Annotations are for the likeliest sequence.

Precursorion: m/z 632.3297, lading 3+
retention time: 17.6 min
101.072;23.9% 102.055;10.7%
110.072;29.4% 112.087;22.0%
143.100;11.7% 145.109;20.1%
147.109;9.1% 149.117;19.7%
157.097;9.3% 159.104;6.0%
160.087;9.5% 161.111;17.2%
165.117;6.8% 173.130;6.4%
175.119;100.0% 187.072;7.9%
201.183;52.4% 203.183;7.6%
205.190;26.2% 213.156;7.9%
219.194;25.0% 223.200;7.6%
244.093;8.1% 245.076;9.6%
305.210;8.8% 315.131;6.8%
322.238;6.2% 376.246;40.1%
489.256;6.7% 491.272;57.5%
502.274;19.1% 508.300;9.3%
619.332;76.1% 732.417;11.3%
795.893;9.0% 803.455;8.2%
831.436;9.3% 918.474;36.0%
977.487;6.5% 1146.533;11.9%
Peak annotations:
* 175.12 = y1
* 977.49 = y8
* 489.26 = y8++
* 376.25 = b1
* 491.27 = b2
* 619.33 = b3
* 732.42 = b4
* 803.46 = b5
* 918.47 = b6
* 502.27 = y4-NH3
* 831.44 = y7-NH3
* 1146.53 = y10-NH3
* 187.07 = int AD
* 244.09 = int DQ
* 245.08 = int DE
* 101.07 = immonium Q
* 102.06 = immonium E
* 112.09 = immonium R-NH3
* 305.21 = intact tag
Possible identities:
#1 (+304.21)-ADQIADESLESTRR [tentative]
#2 (+304.21)-ADQLADESLESTRR [tentative]
Measured neutral mass: 1893.967 Da

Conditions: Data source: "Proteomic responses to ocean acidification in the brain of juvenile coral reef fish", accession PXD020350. Sample origin: Acanthochromis polyacanthus. Enzymatic digestion was performed using trypsin. The mass spectrometer used for acquisition was Q Exactive HF.